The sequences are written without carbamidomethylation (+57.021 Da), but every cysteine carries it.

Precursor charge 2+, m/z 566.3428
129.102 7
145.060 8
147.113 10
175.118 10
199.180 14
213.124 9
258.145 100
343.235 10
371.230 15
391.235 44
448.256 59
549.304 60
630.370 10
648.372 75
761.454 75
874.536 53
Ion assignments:
147.113	y1 +K
391.235	y3 +PF
448.256	y4 +G
549.304	y5 +T
648.372	y6 +V
761.454	y7 +L
874.536	y8 +L
145.060	b2 +SG
258.145	b3 +L
371.230	b4 +L
129.102	y1-H2O
630.370	y6-H2O
343.235	a4
Sequence: SGLLLVTGPFK
Probability correct: 0.99
Theoretical neutral mass: 1130.6699 Da; Mass error: +1.0 ppm; Explained intensity: 94%; Bonds covered: 8 of 10; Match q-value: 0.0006; Observed mass: 1130.671 Da; Peptide ends: one end was not made by the enzyme

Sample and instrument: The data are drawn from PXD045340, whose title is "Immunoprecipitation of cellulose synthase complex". Taxonomy: Arabidopsis thaliana. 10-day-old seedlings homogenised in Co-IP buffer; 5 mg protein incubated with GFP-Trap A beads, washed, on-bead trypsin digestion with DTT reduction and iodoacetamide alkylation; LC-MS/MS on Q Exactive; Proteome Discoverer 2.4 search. Sample conditions: material: seedlings; genotype: expressing LTi6b-GFP; treatment: control bait LTi6b-GFP; time: 10 days old; extract: GFP-Trap immunoprecipitation, on-bead trypsin digest. Enzyme: trypsin. The fragmentation method was HCD, and the measurements were made on Q Exactive.